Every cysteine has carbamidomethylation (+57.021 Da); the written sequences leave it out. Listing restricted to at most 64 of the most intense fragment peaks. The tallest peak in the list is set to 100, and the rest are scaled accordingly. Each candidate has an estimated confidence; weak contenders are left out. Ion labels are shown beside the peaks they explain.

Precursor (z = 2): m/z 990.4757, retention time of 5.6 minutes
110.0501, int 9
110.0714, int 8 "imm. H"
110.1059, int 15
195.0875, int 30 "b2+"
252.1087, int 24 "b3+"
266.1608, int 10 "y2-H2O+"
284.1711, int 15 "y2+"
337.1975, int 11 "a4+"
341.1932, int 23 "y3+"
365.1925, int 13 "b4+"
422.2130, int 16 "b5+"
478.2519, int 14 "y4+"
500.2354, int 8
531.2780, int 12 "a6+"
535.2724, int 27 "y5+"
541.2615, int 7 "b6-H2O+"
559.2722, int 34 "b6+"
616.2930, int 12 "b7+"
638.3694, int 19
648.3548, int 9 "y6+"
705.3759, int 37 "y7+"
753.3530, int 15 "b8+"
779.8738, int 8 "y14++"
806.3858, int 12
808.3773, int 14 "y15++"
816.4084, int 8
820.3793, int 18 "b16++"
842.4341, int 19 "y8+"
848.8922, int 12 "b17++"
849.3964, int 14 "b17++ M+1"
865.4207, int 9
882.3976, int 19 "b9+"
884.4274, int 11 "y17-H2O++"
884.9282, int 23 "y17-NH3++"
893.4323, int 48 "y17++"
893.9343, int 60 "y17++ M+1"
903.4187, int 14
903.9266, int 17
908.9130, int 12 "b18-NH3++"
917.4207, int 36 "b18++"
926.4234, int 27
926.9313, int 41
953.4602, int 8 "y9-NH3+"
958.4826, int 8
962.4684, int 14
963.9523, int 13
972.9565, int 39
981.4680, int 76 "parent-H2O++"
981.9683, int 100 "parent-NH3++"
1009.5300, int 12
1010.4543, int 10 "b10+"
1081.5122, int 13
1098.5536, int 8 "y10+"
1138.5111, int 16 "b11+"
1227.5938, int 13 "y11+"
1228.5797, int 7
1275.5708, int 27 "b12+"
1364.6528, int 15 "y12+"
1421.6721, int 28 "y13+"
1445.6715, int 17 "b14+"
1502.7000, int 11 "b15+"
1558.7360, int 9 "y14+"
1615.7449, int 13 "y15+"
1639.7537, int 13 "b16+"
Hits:
1. GHGLGHGHEQQHGLGHGHK 0.99
Share of listed intensity explained: 77%
Bond coverage: 17 of 18
Protein: Kininogen-1 (KNG1, P01042)
Organism: Homo sapiens
Residues the ladder does not order: G1-H2

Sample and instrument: The sample derives from Homo sapiens. The sample: material: right atrium biopsy; clinical group: mitral valve regurgitation; fraction: 12. The peptides result from digestion with trypsin. Instrument used: Q Exactive. Fragmentation used: HCD.